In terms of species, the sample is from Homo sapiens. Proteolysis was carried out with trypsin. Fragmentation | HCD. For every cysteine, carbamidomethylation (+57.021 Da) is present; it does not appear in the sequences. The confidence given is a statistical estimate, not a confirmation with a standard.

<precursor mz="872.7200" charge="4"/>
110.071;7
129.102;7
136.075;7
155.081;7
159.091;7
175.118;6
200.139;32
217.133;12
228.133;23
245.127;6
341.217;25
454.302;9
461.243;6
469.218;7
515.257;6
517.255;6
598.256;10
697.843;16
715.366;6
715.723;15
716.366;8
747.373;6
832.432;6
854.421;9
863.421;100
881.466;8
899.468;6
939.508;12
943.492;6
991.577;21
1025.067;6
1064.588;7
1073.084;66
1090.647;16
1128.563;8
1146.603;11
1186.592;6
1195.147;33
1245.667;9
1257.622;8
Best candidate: NILIATGSEVTPFPGITIDEDTIVSSTGALSLKK 0.90
Theoretical neutral mass: 3486.8709 Da
Bonds covered: 12 of 33
Source protein: Dihydrolipoyl dehydrogenase, mitochondrial (DLD, P09622)
Residues: 178-211
Measured neutral mass: 3486.851 Da
Order not shown by the fragments: N1-I2, A5-E9, P14-I16, T17-I18, D19-I23, S25-K34
Ion assignments:
110.071;7 none
129.102;7 y(1)-H2O
136.075;7 none
155.081;7 internal-PG
159.091;7 none
175.118;6 none
200.139;32 a(2)
217.133;12 internal-PF-CO
228.133;23 b(2)
245.127;6 internal-PF
341.217;25 b(3)
454.302;9 b(4)
461.243;6 none
469.218;7 none
515.257;6 none
517.255;6 none
598.256;10 none
697.843;16 none
715.366;6 none
715.723;15 y(21)^3+
716.366;8 none
747.373;6 none
832.432;6 y(16)^2+
854.421;9 none
863.421;100 none
881.466;8 b(9)-H2O
899.468;6 b(9)
939.508;12 y(18)^2+
943.492;6 none
991.577;21 y(10)
1025.067;6 none
1064.588;7 none
1073.084;66 y(21)^2+
1090.647;16 y(11)
1128.563;8 none
1146.603;11 y(22)^2+
1186.592;6 none
1195.147;33 y(23)^2+
1245.667;9 y(24)^2+
1257.622;8 none